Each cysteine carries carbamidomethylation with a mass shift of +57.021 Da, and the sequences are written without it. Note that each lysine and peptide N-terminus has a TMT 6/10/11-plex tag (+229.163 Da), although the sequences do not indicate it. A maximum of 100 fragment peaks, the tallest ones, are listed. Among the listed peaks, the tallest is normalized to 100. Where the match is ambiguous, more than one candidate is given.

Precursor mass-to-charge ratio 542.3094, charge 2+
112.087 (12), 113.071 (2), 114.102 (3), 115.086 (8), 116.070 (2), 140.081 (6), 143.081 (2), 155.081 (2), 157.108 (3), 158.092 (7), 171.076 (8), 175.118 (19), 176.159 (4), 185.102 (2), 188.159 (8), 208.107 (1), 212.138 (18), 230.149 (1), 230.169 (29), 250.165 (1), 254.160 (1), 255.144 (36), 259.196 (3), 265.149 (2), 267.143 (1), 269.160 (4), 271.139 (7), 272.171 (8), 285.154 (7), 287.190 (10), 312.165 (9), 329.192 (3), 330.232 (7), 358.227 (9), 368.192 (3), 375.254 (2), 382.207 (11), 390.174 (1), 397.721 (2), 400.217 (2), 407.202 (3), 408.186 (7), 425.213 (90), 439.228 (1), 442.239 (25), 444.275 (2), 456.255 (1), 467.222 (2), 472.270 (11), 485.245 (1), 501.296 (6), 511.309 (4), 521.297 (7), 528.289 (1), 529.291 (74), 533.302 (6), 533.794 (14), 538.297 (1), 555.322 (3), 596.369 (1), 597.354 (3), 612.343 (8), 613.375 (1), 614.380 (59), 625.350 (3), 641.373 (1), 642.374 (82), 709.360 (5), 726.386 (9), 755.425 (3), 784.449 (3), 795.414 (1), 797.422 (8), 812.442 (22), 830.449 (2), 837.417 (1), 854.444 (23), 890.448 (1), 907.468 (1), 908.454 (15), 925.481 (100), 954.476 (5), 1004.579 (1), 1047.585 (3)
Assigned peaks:
425.21,y_4-NH3
642.37,b_5
529.29,b_4
614.38,a_5
255.14,y_2-NH3
230.17,tag ion
442.24,y_4
812.44,b_7
175.12,y_1
533.79,precursor-NH3^2
112.09,immonium R-NH3
472.27,b_3
287.19,b_1
726.39,y_7
358.23,b_2
312.17,y_3-NH3
612.34,y_6
272.17,y_2
171.08,internal P[Oxidation]G
797.42,y_8
285.15,internal NGL
330.23,a_2
158.09,y_1-NH3
533.30,precursor-H2O^2
501.30,a_4
709.36,y_7-NH3
625.35,b_5-NH3
259.20,a_1
555.32,y_5
755.43,b_6
329.19,y_3
157.11,y_1-H2O
784.45,a_7
444.28,a_3
155.08,internal GP
143.08,internal P[Oxidation]G-CO
254.16,y_2-H2O
538.30,y_5-NH3
795.41,b_7-NH3
Candidate sequences:
1. GANGLP[Oxidation]GPR (90%)
Chemical formula: C43[13C]4H79N14[15N]O14
Share of listed intensity explained: 69%
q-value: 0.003
Protein's organism: Nematostella vectensis
Order not shown by the fragments: none

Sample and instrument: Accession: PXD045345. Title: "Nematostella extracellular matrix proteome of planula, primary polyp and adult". The sample is from Nematostella vectensis. Proteins were cut into peptides with trypsin. Instrument | Q Exactive.